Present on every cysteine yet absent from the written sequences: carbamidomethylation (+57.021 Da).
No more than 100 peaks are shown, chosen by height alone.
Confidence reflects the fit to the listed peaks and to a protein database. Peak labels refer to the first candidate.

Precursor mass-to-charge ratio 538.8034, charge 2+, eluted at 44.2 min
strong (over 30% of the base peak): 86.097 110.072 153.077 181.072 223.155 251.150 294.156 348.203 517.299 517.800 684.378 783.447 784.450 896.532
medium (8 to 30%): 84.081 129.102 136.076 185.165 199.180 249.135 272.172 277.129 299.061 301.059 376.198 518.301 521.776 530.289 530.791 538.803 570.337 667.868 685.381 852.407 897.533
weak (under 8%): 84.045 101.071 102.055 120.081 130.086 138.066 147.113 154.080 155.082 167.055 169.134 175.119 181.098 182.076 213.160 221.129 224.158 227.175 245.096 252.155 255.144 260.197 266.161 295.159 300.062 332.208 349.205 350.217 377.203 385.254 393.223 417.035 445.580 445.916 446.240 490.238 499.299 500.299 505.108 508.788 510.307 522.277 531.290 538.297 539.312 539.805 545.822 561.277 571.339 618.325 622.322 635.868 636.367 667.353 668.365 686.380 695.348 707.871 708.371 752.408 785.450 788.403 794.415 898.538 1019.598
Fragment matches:
* 783.45 = y7
* 181.07 = b1
* 684.38 = y6
* 86.10 = imm(L/I)
* 896.53 = y8
* 294.16 = b2
* 153.08 = a1
* 784.45 = y7 13C
* 110.07 = imm(H)
* 685.38 = y6 13C
* 530.29 = precursor-NH3 2+
* 897.53 = y8 13C
* 272.17 = y2
* 570.34 = y5
* 538.80 = precursor 2+
* 185.17 = int(IV-CO)
* 530.79 = precursor-NH3 2+ 13C
* 499.30 = y4
* 393.22 = b3
* 266.16 = a2
* 182.08 = b1 13C
* 490.24 = b4-NH3
* 255.14 = y2-NH3
* 785.45 = y7 13C2
* 295.16 = b2 13C
* 213.16 = int(IV)
* 175.12 = y1
* 667.35 = y6-NH3
* 898.54 = y8 13C2
* 686.38 = y6 13C2
* 531.29 = precursor-NH3 2+ 13C2
* 385.25 = y3
* 571.34 = y5 13C
* 561.28 = b5-NH3
* 788.40 = b7-NH3
* 500.30 = y4 13C
* 154.08 = a1 13C
Hits:
- (+43.01)-HIVNANLPR | 0.99
Modified residues: carbamylation on the N-terminus
Calculated mass: 1075.5887 Da
Precursor error: +3.3 ppm
Protein match: Zinc finger protein 644 (ZNF644, Q9H582)
Residues: 1287-1295
Precursor neutral mass: 1075.592 Da
Stretches of unproven order: none

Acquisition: Source species: Homo sapiens. The sample: strain: U2OS; treatment: hydroxyurea; time: 2 h; extract: His10-SUMO-2 conjugate purification (denaturing). Proteolysis was carried out with trypsin. Fragmentation mode: HCD.